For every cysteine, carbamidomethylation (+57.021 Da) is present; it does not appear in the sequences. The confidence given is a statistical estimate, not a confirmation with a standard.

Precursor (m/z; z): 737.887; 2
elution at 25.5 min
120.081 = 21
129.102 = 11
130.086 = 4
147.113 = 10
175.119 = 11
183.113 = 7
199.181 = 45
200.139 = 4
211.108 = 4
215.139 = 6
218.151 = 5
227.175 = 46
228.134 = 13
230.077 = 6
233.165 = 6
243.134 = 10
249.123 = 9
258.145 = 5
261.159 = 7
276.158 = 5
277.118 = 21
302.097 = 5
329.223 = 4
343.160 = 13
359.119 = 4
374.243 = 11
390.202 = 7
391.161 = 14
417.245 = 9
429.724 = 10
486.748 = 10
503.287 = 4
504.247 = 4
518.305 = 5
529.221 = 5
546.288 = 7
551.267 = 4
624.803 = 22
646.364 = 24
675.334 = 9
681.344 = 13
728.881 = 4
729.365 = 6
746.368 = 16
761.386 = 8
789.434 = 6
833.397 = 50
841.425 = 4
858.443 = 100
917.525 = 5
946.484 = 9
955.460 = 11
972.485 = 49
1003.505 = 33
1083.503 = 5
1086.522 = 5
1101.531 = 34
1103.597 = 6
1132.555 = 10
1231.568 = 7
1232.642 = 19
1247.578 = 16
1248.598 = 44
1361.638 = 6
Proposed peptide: LEEGEKTVEALEK (90%); or ILFENPDQNTKR (5%)
More than one peptide fits the precursor and some of the fragments.
Chemical formula: C63H107N15O25 | Bonds covered: 8 of 12 | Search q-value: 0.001 | Species: Sordaria macrospora | Order not fixed by the main ion series: G4-E5, T7-A10
Interpreted peaks, assuming the first:
120.081 = 21 unknown
129.102 = 11 y1-H2O
130.086 = 4 y1-NH3
147.113 = 10 y1
175.119 = 11 unknown
183.113 = 7 unknown
199.181 = 45 unknown
200.139 = 4 unknown
211.108 = 4 unknown
215.139 = 6 a2
218.151 = 5 unknown
227.175 = 46 unknown
228.134 = 13 unknown
230.077 = 6 unknown
233.165 = 6 unknown
243.134 = 10 b2
249.123 = 9 unknown
258.145 = 5 y2-H2O
261.159 = 7 unknown
276.158 = 5 y2
277.118 = 21 unknown
302.097 = 5 unknown
329.223 = 4 unknown
343.160 = 13 unknown
359.119 = 4 unknown
374.243 = 11 unknown
390.202 = 7 unknown
391.161 = 14 unknown
417.245 = 9 unknown
429.724 = 10 unknown
486.748 = 10 unknown
503.287 = 4 unknown
504.247 = 4 unknown
518.305 = 5 unknown
529.221 = 5 unknown
546.288 = 7 unknown
551.267 = 4 unknown
624.803 = 22 unknown
646.364 = 24 unknown
675.334 = 9 unknown
681.344 = 13 y12^2
728.881 = 4 p-H2O^2
729.365 = 6 p-NH3^2
746.368 = 16 unknown
761.386 = 8 unknown
789.434 = 6 y7
833.397 = 50 unknown
841.425 = 4 unknown
858.443 = 100 unknown
917.525 = 5 y8
946.484 = 9 unknown
955.460 = 11 unknown
972.485 = 49 unknown
1003.505 = 33 unknown
1083.503 = 5 unknown
1086.522 = 5 b10
1101.531 = 34 unknown
1103.597 = 6 y10
1132.555 = 10 unknown
1231.568 = 7 unknown
1232.642 = 19 y11
1247.578 = 16 unknown
1248.598 = 44 unknown
1361.638 = 6 unknown
Further peaks fit a co-eluting peptide: INDEGLSAEEAQAK [z=2] - 218.151 -> y2 | 228.134 -> b2 | 343.160 -> b3 | 417.245 -> y4 | 546.288 -> y5 | 675.334 -> y6 | 746.368 -> y7 | 833.397 -> y8 | 946.484 -> y9 | 1003.505 -> y10 | 1132.555 -> y11 | 1247.578 -> y12

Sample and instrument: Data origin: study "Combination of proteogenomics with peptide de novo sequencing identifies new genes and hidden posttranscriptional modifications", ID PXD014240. Sample origin: Sordaria macrospora. Sample conditions: strain: R19027 (wild type); genotype: wild type; genome: PRJNA391581; material: mycelium; time: 7 days; medium: BMM liquid medium; method: trypsin digestion, pH 8. Protease for the digest: trypsin.